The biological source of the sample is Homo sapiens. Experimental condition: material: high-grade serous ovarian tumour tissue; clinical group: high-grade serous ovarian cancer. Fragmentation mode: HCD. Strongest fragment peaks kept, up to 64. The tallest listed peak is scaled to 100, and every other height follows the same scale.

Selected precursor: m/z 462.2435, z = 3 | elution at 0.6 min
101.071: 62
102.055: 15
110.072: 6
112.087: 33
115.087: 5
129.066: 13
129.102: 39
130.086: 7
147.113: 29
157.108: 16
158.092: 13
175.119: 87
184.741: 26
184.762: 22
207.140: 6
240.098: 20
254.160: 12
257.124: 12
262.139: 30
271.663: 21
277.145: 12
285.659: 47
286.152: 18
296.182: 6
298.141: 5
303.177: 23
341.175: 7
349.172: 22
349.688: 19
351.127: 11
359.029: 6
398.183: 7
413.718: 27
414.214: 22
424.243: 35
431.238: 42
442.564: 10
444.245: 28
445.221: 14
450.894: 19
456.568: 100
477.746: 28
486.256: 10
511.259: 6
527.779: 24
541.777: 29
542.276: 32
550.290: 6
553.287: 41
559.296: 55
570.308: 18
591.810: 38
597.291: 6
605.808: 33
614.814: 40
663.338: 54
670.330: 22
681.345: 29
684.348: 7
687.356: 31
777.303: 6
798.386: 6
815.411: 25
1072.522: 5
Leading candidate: RRQEQQQQQR (probable)
Formula: C53H93N25O19 | Theoretical neutral mass: 1383.7080 Da | Cleavages seen: 8 of 9 | Neutral mass: 1383.709 Da
Marked peaks: precursor-17^3 (456.57); y1 (175.12); imm. Q (101.07); y4 (559.30); b4^2 (285.66); y3 (431.24); b4-17 (553.29); y9^2 (614.81); b3-17 (424.24); imm. R-17 (112.09); b9^2 (605.81); y4-17 (542.28); y5 (687.36); b8^2 (541.78); b5-17 (681.35); b7^2 (477.75); b6^2 (413.72); y6 (815.41); y2 (303.18); y5-17 (670.33); y3-17 (414.21); b5^2 (349.69); y2-17 (286.15); b4 (570.31); b2^2 (157.11); imm. E (102.06); y1-17 (158.09); b4-17^2 (277.15); internal-QQ (257.12); b5-17^2 (341.18); b2-17 (296.18); b9-17^2 (597.29); y6-17 (798.39); y8 (1072.52)